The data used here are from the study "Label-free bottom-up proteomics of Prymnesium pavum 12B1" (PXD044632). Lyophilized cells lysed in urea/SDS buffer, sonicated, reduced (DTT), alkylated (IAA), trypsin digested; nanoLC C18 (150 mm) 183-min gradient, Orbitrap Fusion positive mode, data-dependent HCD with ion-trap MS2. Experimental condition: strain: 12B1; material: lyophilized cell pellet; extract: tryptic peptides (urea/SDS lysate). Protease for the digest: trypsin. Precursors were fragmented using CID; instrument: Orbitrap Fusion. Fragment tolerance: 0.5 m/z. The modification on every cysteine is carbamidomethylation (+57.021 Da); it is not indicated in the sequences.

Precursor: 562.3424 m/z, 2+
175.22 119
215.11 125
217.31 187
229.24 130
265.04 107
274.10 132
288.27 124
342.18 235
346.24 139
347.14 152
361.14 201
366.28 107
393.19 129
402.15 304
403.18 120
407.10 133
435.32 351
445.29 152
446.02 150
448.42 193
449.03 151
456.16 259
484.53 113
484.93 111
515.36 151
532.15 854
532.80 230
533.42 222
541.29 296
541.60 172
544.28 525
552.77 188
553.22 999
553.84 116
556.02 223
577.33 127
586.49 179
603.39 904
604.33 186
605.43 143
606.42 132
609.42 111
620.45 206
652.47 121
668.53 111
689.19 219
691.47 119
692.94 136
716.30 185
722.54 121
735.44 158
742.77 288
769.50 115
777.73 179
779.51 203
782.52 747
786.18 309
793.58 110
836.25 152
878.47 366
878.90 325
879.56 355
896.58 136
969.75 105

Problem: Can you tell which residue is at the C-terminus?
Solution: Residue: arginine (R).

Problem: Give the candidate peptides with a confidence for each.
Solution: LDLPVALAVGR (0.99)

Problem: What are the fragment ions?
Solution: {"y1 +R": 175.22, "y4 +AVG": 402.15, "y5 +L": 515.36, "y6 +A": 586.49, "y8 +PV": 782.52, "y9²⁺ +L": 448.42, "b2 +LD": 229.24, "b3 +L": 342.18, "b6 +PVA": 609.42, "b7 +L": 722.54, "b8 +A": 793.58, "y2-NH3": 215.11, "parent-H2O²⁺": 553.22}

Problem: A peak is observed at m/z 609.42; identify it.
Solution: Identity of m/z 609.42: b6 - the first 6 residues (LDLPVA), charge 1+.